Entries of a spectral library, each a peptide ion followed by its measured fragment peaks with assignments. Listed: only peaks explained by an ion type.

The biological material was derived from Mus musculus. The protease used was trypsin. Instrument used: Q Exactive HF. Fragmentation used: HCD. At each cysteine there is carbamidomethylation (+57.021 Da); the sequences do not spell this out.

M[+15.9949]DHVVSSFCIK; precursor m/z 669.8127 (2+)
110.071 100 Imm-H
120.081 67 Imm-F
129.102 52 y1-H2O
130.086 45 y1-NH3
133.043 57 Imm-C(cam)
147.113 54 y1
207.113 6 internal SF-CO
209.140 34 internal HV-CO
235.107 5 internal SF
237.134 25 internal HV
253.094 6 internal DH
260.197 10 y2
336.130 29 b3-CH4SO
382.116 8 b3-H2O
400.129 36 b3
420.224 19 y3
435.196 6 b4-CH4SO
471.200 19 a4
499.194 19 b4
598.262 19 b5
654.332 7 y5
741.356 9 y6
840.429 34 y7
901.375 7 b8-H2O
939.485 20 y8
Probability correct: 0.95